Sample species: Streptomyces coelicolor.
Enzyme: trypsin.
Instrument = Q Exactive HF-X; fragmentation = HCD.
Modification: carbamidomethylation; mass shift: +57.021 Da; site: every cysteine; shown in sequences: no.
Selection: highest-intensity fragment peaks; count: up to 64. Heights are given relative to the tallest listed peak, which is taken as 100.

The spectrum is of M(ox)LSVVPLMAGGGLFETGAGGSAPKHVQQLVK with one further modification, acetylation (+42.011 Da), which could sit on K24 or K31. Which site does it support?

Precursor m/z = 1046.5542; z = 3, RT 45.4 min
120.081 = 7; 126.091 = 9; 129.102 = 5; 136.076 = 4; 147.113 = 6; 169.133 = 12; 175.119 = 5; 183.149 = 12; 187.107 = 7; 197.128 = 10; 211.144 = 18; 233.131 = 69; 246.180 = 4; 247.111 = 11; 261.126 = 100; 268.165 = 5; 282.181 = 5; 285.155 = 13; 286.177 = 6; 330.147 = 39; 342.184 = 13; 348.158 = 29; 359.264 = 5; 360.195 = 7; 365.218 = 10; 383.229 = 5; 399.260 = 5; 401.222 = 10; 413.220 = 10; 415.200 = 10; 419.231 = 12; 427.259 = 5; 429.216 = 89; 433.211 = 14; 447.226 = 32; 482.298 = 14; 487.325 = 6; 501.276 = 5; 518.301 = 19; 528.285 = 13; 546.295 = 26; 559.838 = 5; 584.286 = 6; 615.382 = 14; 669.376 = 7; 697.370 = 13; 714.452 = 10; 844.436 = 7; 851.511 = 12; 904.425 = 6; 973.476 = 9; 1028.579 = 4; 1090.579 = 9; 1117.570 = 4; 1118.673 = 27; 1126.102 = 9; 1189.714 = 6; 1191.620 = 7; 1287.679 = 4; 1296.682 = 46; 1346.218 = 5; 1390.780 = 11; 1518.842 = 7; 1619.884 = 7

The site turns out to be K24: M(ox)LSVVPLMAGGGLFETGAGGSAPK(ac)HVQQLVK. Agreement with y5 at 615.382, y6 at 714.452 and y7 at 851.511 is found for K24 but not for K31.

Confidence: very high, 99%
Fragment ions: 147.113 [y1], 246.180 [y2], 359.264 [y3], 487.325 [y4], 615.382 [y5], 714.452 [y6], 851.511 [y7], 1118.673 [y9], 559.838 [y9++], 1189.714 [y10], 1390.780 [y13], 1518.842 [y15], 1619.884 [y16], 1090.579 [y22++], 1126.102 [y23++], 1191.620 [y24++], 1296.682 [y26++], 1346.218 [y27++], 261.126 [b2], 348.158 [b3], 447.226 [b4], 546.295 [b5], 129.102 [y1-H2O], 1117.570 [y23-NH3++], 1287.679 [y26-H2O++], 197.128 [b2-CH4SO], 330.147 [b3-H2O], 383.229 [b4-CH4SO], 429.216 [b4-H2O], 482.298 [b5-CH4SO], 528.285 [b5-H2O], 233.131 [a2], 419.231 [a4], 518.301 [a5], 183.149 [int(PL-CO)], 187.107 [int(SV)], 211.144 [int(PL)], 268.165 [int(PK(ac))], 285.155 [int(GGGL)], 286.177 [int(SVV)], 342.184 [int(PLM)], 399.260 [int(LSVV)], 413.220 [int(PLMA)], 120.081 [imm F], 126.091 [imm K(ac)-NH3]